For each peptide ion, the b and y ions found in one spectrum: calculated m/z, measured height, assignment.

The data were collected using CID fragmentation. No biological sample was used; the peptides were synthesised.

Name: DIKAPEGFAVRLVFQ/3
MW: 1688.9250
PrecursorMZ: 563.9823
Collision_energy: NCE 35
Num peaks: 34
179.110 1 b(3) 2+
229.118 1 b(2)
263.155 1 b(5) 2+
294.145 33 y(2)
331.703 1 y(5) 2+
356.187 1 b(7) 2+
357.213 1 b(3)
381.237 1 y(6) 2+
393.213 1 y(3)
416.756 1 y(7) 2+
428.250 1 b(4)
429.721 2 b(8) 2+
465.240 3 b(9) 2+
490.290 1 y(8) 2+
506.297 2 y(4)
514.774 2 b(10) 2+
518.801 1 y(9) 2+
592.825 5 b(11) 2+
649.367 7 b(12) 2+
654.346 1 b(6)
662.398 2 y(5)
667.367 1 y(12) 2+
698.901 100 b(13) 2+
711.367 1 b(7)
731.414 1 y(13) 2+
761.467 2 y(6)
772.435 20 b(14) 2+
832.504 1 y(7)
858.436 1 b(8)
929.473 1 b(9)
979.572 1 y(8)
1028.541 1 b(10)
1036.594 1 y(9)
1184.642 1 b(11)

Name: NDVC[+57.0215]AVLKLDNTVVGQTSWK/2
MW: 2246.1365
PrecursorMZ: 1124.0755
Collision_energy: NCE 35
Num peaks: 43
329.146 1 b(3)
333.192 3 y(2)
420.224 11 y(3)
489.176 2 b(4)
521.272 16 y(4)
560.213 20 b(5)
560.293 20 y(10) 2+
564.790 2 b(10) 2+
617.807 9 y(11) 2+
649.330 2 y(5)
659.282 20 b(6)
672.335 4 b(12) 2+
706.352 70 y(6)
738.396 3 y(13) 2+
771.403 5 b(14) 2+
772.366 7 b(7)
805.420 53 y(7)
844.473 14 y(15) 2+
863.943 6 b(16) 2+
900.461 4 b(8)
904.489 17 y(8)
914.467 5 b(17) 2+
957.983 10 b(18) 2+
960.006 26 y(17) 2+
1005.536 19 y(9)
1009.541 73 y(18) 2+
1013.545 26 b(9)
1067.054 9 y(19) 2+
1119.579 6 y(10)
1128.572 7 b(10)
1234.606 65 y(11)
1242.615 5 b(11)
1347.690 100 y(12)
1442.731 10 b(13)
1475.785 50 y(13)
1541.799 19 b(14)
1588.869 33 y(14)
1598.821 5 b(15)
1687.938 18 y(15)
1726.879 9 b(16)
1758.975 4 y(16)
1827.927 3 b(17)
1919.005 1 y(17)

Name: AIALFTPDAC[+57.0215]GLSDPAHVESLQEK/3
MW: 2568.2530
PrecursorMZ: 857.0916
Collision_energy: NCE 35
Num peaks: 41
256.166 32 b(3)
259.153 5 y(4) 2+
276.155 1 y(2)
367.190 1 y(6) 2+
369.250 52 b(4)
404.214 9 y(3)
485.254 3 y(8) 2+
516.318 61 b(5)
517.298 20 y(4)
569.299 29 y(10) 2+
604.330 10 y(5)
617.366 100 b(6)
670.328 20 y(12) 2+
714.419 5 b(7)
726.870 4 y(13) 2+
733.373 9 y(6)
755.381 13 y(14) 2+
829.445 15 b(8)
832.441 9 y(7)
835.396 54 y(15) 2+
869.417 3 b(17) 2+
870.915 27 y(16) 2+
900.483 5 b(9)
969.500 9 y(8)
983.472 4 b(19) 2+
1040.537 2 y(9)
1060.513 3 b(10)
1083.530 7 b(21) 2+
1117.535 1 b(11)
1137.590 33 y(10)
1230.619 4 b(12)
1249.615 1 y(23) 2+
1252.617 10 y(11)
1317.651 1 b(13)
1339.649 3 y(12)
1432.678 4 b(14)
1452.733 2 y(13)
1529.730 1 b(15)
1669.785 1 y(15)
1740.822 1 y(16)
1855.849 1 y(17)

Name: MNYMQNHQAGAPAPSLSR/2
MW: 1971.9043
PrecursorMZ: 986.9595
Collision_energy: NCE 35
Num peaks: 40
375.235 2 y(3)
409.154 7 b(3)
428.238 1 y(9) 2+
462.267 1 y(4)
540.195 2 b(4)
559.320 39 y(5)
588.240 1 b(10) 2+
596.315 2 y(12) 2+
630.357 6 y(6)
653.337 1 y(13) 2+
668.253 3 b(5)
672.285 1 b(12) 2+
717.366 2 y(14) 2+
727.410 100 y(7)
756.330 1 b(14) 2+
782.296 3 b(6)
782.886 12 y(15) 2+
798.447 18 y(8)
855.468 57 y(9)
856.388 18 b(16) 2+
864.418 18 y(16) 2+
919.355 24 b(7)
921.439 8 y(17) 2+
926.505 66 y(10)
1047.413 31 b(8)
1054.564 36 y(11)
1118.451 31 b(9)
1175.472 14 b(10)
1191.623 26 y(12)
1246.509 58 b(11)
1305.666 22 y(13)
1343.562 2 b(12)
1414.599 26 b(13)
1433.724 9 y(14)
1511.652 1 b(14)
1564.765 3 y(15)
1598.684 1 b(15)
1711.768 3 b(16)
1727.828 1 y(16)
1798.800 3 b(17)

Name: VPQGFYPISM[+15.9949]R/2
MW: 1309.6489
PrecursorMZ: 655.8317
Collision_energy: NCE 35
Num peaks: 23
197.128 1 b(2)
310.165 2 y(5) 2+
322.154 1 y(2)
325.187 2 b(3)
382.208 3 b(4)
391.697 1 y(6) 2+
409.186 5 y(3)
465.231 1 y(7) 2+
522.270 1 y(4)
529.277 9 b(5)
557.771 10 y(9) 2+
606.298 100 y(10) 2+
619.323 43 y(5)
692.340 14 b(6)
782.387 30 y(6)
789.393 1 b(7)
902.477 4 b(8)
929.455 9 y(7)
986.476 29 y(8)
989.509 1 b(9)
1114.535 13 y(9)
1136.544 1 b(10)
1211.588 1 y(10)

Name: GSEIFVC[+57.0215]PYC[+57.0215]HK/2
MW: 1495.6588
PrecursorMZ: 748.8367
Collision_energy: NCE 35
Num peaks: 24
274.103 13 b(3)
284.172 3 y(2)
387.187 10 b(4)
444.202 6 y(3)
482.212 2 y(7) 2+
534.256 11 b(5)
555.747 16 y(8) 2+
607.266 4 y(4)
612.289 31 y(9) 2+
633.324 22 b(6)
675.784 2 b(11) 2+
676.810 15 y(10) 2+
704.318 79 y(5)
720.326 45 y(11) 2+
793.355 10 b(7)
864.349 100 y(6)
890.408 2 b(8)
963.418 75 y(7)
1053.471 5 b(9)
1110.486 67 y(8)
1213.502 3 b(10)
1223.570 5 y(9)
1350.561 7 b(11)
1352.613 2 y(10)

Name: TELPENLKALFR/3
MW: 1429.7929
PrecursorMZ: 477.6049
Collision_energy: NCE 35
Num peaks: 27
175.119 1 y(1)
231.098 21 b(2)
253.658 1 y(4) 2+
317.705 1 y(5) 2+
322.187 1 y(2)
344.182 7 b(3)
374.247 1 y(6) 2+
431.269 1 y(7) 2+
435.271 1 y(3)
441.234 1 b(4)
463.253 1 b(8) 2+
495.790 1 y(8) 2+
498.772 1 b(9) 2+
506.309 1 y(4)
544.317 35 y(9) 2+
555.314 1 b(10) 2+
570.277 1 b(5)
600.859 100 y(10) 2+
634.404 1 y(5)
665.380 4 y(11) 2+
684.320 1 b(6)
747.488 1 y(6)
797.404 1 b(7)
861.531 1 y(7)
925.499 1 b(8)
990.573 1 y(8)
1087.626 1 y(9)

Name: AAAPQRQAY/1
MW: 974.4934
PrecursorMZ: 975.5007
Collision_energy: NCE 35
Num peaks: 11
311.171 1 b(4)
381.177 1 y(3)
439.230 5 b(5)
537.278 16 y(4)
595.331 100 b(6)
665.337 4 y(5)
723.390 43 b(7)
762.389 84 y(6)
794.427 69 b(8)
833.426 34 y(7)
904.464 8 y(8)

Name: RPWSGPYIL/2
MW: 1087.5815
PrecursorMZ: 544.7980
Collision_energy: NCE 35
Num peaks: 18
245.186 4 y(2)
254.161 4 b(2)
264.140 1 b(4) 2+
341.177 1 b(6) 2+
408.249 1 y(3)
422.709 8 b(7) 2+
440.240 2 b(3)
479.251 100 b(8) 2+
505.302 1 y(4)
527.273 4 b(4)
562.324 1 y(5)
584.294 1 b(5)
649.356 1 y(6)
681.347 1 b(6)
835.435 2 y(7)
844.410 19 b(7)
932.488 1 y(8)
957.494 11 b(8)